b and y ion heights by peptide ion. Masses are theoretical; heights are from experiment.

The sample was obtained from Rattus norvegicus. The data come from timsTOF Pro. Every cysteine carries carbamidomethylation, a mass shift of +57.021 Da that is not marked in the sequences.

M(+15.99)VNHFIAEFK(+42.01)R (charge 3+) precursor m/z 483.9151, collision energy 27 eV
> 311.171 11 <y4++>;
> 323.144 2 <b5++>;
> 345.224 53 <y2+>;
> 346.690 31 <y5++>;
> 361.154 19 <b3+>;
> 415.205 20 <b7++>;
> 492.293 47 <y3+>;
> 498.213 38 <b4+>;
> 545.296 24 <y8++>;
> 553.260 16 <b9++>;
> 602.317 19 <y9++>;
> 621.336 25 <y4+>;
> 645.281 47 <b5+>;
> 651.851 17 <y10++>;
> 692.373 100 <y5+>;
> 758.365 11 <b6+>;
> 805.457 24 <y6+>;
> 829.403 28 <b7+>;
> 952.525 13 <y7+>;
> 958.445 8 <b8+>

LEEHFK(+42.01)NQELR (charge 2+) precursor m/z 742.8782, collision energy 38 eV
> 243.134 27 <b2+>;
> 288.203 53 <y2+>;
> 372.177 40 <b3+>;
> 417.246 52 <y3+>;
> 509.235 40 <b4+>;
> 545.304 57 <y4+>;
> 656.304 34 <b5+>;
> 659.347 37 <y5+>;
> 826.409 47 <b6+>;
> 829.453 100 <y6+>;
> 976.521 45 <y7+>;
> 1113.580 35 <y8+>;
> 1197.553 14 <b9+>;
> 1242.623 14 <y9+>;
> 1371.665 8 <y10+>

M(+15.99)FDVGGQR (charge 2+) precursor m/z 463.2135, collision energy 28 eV
> 295.111 30 <b2+>;
> 360.199 30 <y3+>;
> 410.138 27 <b3+>;
> 417.220 64 <y4+>;
> 516.289 31 <y5+>;
> 631.316 100 <y6+>;
> 778.384 37 <y7+>

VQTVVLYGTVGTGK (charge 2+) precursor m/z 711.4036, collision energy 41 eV
> 228.134 67 <b2+>;
> 305.182 66 <y3+>;
> 329.182 76 <b3+>;
> 362.203 10 <y4+>;
> 428.250 56 <b4+>;
> 461.272 21 <y5+>;
> 562.320 82 <y6+>;
> 619.341 93 <y7+>;
> 782.404 89 <y8+>;
> 895.488 57 <y9+>;
> 994.557 91 <y10+>;
> 1093.625 21 <y11+>;
> 1194.673 100 <y12+>

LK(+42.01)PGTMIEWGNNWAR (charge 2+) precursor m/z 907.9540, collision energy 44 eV
> 246.156 43 <y2+>;
> 284.197 100 <b2+>;
> 432.235 15 <y3+>;
> 438.271 21 <b4+>;
> 539.319 22 <b5+>;
> 546.278 17 <y4+>;
> 660.321 31 <y5+>;
> 670.359 7 <b6+>;
> 717.343 81 <y6+>;
> 783.443 44 <b7+>;
> 903.422 54 <y7+>;
> 912.486 16 <b8+>;
> 1032.465 46 <y8+>;
> 1145.549 19 <y9+>;
> 1155.587 10 <b10+>;
> 1276.589 23 <y10+>;
> 1377.637 10 <y11+>;
> 1434.658 15 <y12+>;
> 1531.711 25 <y13+>

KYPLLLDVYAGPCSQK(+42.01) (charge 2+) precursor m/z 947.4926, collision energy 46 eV
> 292.166 74 <b2+>;
> 317.182 60 <y2+>;
> 404.214 54 <y3+>;
> 502.302 50 <b4+>;
> 564.245 70 <y4+>;
> 615.386 35 <b5+>;
> 661.297 100 <y5+>;
> 718.319 84 <y6+>;
> 728.471 94 <b6+>;
> 789.356 62 <y7+>;
> 843.497 62 <b7+>;
> 942.566 54 <b8+>;
> 952.419 49 <y8+>;
> 1051.488 24 <y9+>;
> 1105.629 29 <b9+>;
> 1166.515 68 <y10+>;
> 1176.666 42 <b10+>;
> 1233.688 63 <b11+>;
> 1279.599 60 <y11+>;
> 1490.771 42 <b13+>;
> 1602.820 36 <y14+>

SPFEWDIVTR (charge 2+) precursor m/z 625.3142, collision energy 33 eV
> 461.203 78 <b4+>;
> 488.319 53 <y4+>;
> 603.346 50 <y5+>;
> 789.425 100 <y6+>;
> 875.393 11 <b7+>;
> 918.468 42 <y7+>;
> 1065.536 34 <y8+>

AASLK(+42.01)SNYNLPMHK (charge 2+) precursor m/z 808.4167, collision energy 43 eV
> 230.114 67 <b3+>;
> 284.172 63 <y2+>;
> 415.212 69 <y3+>;
> 512.265 100 <y4+>;
> 513.303 49 <b5+>;
> 600.335 56 <b6+>;
> 625.349 59 <y5+>;
> 739.392 87 <y6+>;
> 877.441 21 <b8+>;
> 902.455 63 <y7+>;
> 991.484 82 <b9+>;
> 1016.498 43 <y8+>;
> 1103.530 85 <y9+>;
> 1104.568 37 <b10+>;
> 1273.636 92 <y10+>;
> 1386.720 37 <y11+>;
> 1469.721 8 <b13+>

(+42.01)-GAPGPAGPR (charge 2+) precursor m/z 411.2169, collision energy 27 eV
> 268.129 76 <b3+>;
> 272.172 67 <y2+>;
> 325.151 100 <b4+>;
> 329.193 57 <y3+>;
> 400.230 55 <y4+>;
> 422.203 39 <b5+>;
> 493.241 60 <b6+>;
> 497.283 99 <y5+>;
> 550.262 69 <b7+>;
> 554.305 93 <y6+>;
> 647.315 51 <b8+>

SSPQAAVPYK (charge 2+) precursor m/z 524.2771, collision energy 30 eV
> 407.229 89 <y3+>;
> 506.297 100 <y4+>;
> 577.334 87 <y5+>;
> 648.372 53 <y6+>;
> 776.430 91 <y7+>;
> 873.483 46 <y8+>

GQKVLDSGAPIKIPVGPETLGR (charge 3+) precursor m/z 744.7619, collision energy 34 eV
> 413.251 61 <b4+>;
> 446.272 40 <y4+>;
> 463.259 91 <y9++>;
> 519.801 65 <y10++>;
> 575.315 34 <y5+>;
> 597.846 71 <b12++>;
> 640.390 47 <y12++>;
> 641.362 62 <b6+>;
> 654.388 100 <b13++>;
> 672.367 33 <y6+>;
> 728.394 26 <b7+>;
> 729.389 55 <y7+>;
> 796.462 43 <y16++>;
> 828.457 25 <y8+>;
> 853.975 38 <y17++>;
> 910.517 43 <y18++>;
> 925.510 37 <y9+>;
> 953.505 25 <b10+>;
> 960.052 57 <y19++>;
> 1038.594 36 <y10+>;
> 1194.684 15 <b12+>;
> 1307.768 36 <b13+>

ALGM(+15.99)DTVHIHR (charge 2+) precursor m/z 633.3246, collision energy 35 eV
> 425.262 40 <y3+>;
> 562.321 100 <y4+>;
> 661.389 63 <y5+>;
> 762.437 21 <y6+>;
> 841.387 45 <b8+>;
> 877.464 50 <y7+>;
> 954.471 49 <b9+>;
> 1081.521 62 <y9+>

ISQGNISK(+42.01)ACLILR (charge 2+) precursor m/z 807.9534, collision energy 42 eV
> 288.203 28 <y2+>;
> 329.182 100 <b3+>;
> 386.203 37 <b4+>;
> 401.287 49 <y3+>;
> 500.246 62 <b5+>;
> 514.371 85 <y4+>;
> 613.330 51 <b6+>;
> 674.402 30 <y5+>;
> 700.362 46 <b7+>;
> 745.439 91 <y6+>;
> 915.544 50 <y7+>;
> 1002.576 47 <y8+>;
> 1115.661 16 <y9+>;
> 1229.703 65 <y10+>;
> 1286.725 52 <y11+>